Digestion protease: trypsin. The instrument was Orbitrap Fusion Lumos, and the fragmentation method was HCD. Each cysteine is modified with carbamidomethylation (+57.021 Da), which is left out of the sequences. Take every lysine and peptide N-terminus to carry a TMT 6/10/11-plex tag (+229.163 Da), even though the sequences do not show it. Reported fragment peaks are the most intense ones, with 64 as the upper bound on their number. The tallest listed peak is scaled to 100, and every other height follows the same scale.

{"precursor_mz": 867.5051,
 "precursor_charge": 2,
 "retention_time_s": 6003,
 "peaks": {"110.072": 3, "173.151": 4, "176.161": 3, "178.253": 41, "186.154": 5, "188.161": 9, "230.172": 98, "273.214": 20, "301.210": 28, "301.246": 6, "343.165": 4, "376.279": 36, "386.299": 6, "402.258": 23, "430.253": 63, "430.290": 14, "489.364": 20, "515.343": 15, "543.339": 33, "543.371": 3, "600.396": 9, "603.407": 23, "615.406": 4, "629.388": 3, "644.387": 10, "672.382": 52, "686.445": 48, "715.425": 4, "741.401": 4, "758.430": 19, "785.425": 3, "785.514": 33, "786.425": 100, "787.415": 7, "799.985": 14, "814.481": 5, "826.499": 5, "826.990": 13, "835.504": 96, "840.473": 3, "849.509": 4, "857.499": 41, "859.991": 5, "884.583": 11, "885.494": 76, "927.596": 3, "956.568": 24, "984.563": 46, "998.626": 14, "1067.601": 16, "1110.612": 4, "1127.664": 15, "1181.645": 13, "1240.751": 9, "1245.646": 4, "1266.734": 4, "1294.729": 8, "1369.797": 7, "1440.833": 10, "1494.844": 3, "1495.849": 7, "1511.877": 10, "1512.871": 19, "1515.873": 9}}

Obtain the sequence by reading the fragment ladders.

The neutral mass calculated from the precursor m/z 867.5051 and charge 2+ is 1732.996 Da.

y series, C-terminal residue first, counted from water plus a proton (19.018):
y1 376.279: +357.261 = K(+229.16)
y2 489.364: +113.085 = L/I
y3 603.407: +114.043 = N
y5 849.509: +246.102 = a gap that may be M(+15.99) + V (this step gives no order)
End of the y ladder to MH+: 884.49 = an unresolved gap

b series, read from the N-terminus, beginning at a proton (1.007):
b1 301.210: +300.203 = A with the terminal +229.16
b2 430.253: +129.043 = E
b3 543.339: +113.086 = L/I
b4 672.382: +129.043 = E
b5 786.425: +114.043 = N
b6 885.494: +99.069 = V
b7 984.563: +99.069 = V
b9 1245.646: +261.083 = a gap that may be C(+57.02) + T, or M(+15.99) + N (this step gives no order)
MH+ - H2O - last b ion: 470.35 = a gap that may be K(+229.16) + L/I (this step gives no order)

b 984.563 plus y 603.407 differs from the neutral mass plus two protons by 147.04 = M(+15.99)

The match is AELENVVM(ox)NLK (calculated mass 1732.980 Da). The ladders do not distinguish L from I.

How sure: 0.99
Fragment ions: {"cleaved tag": 230.172, "a1": 273.214, "b1": 301.210, "internal-ENV": 343.165, "y1": 376.279, "a2": 402.258, "b2": 430.253, "y2": 489.364, "a3": 515.343, "b3": 543.339, "y3": 603.407, "a4": 644.387, "b4": 672.382, "y4-CH4SO": 686.445, "a5": 758.430, "y5-CH4SO": 785.514, "b5": 786.425, "precursor-CH4SO++": 835.504, "y5": 849.509, "a6": 857.499, "y6-CH4SO": 884.583, "b6": 885.494, "a7": 956.568, "b7": 984.563, "y7-CH4SO": 998.626, "b8-CH4SO": 1067.601, "y8-CH4SO": 1127.664, "b9-CH4SO": 1181.645, "y9-CH4SO": 1240.751, "b9": 1245.646, "b10-CH4SO": 1294.729, "y10-CH4SO": 1369.797}